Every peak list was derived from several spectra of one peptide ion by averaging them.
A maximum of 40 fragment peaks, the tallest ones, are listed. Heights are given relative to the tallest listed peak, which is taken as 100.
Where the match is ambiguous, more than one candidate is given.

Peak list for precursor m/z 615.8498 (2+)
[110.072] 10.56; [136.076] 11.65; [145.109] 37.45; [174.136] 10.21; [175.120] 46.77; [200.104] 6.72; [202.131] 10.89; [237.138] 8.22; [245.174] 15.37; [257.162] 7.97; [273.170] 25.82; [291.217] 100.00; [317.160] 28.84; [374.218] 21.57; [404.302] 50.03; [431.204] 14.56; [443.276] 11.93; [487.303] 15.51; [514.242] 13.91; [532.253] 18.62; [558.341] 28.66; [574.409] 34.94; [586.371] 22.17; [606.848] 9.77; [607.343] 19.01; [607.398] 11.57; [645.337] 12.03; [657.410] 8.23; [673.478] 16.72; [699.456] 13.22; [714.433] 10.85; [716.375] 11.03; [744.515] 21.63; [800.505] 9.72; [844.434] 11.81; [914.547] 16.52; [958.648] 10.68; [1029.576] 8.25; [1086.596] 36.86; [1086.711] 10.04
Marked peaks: 145.109 tag ion, 174.136 a1, 175.120 y1, 202.131 b1, 257.162 y2-NH3, 317.160 b2, 431.204 b3, 514.242 b4-H2O, 532.253 b4, 586.371 y5, 606.848 precursor-H2O 2+, 607.343 precursor-NH3 2+, 645.337 b5, 699.456 y6, 716.375 b6, 800.505 y7, 844.434 b7, 914.547 y8, 1029.576 y9
First choice: (+144.10)-GDNTIAQLVR
Conf.: 0.99
Could also be: none found
Modifications: an iTRAQ 4-plex tag on the N-terminus
Share of listed intensity explained: 41%
Bonds covered: 8 of 9
Order not shown by the fragments: L8-V9

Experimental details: Material from Plasmodium falciparum was analysed. Ion dissociation was performed by HCD.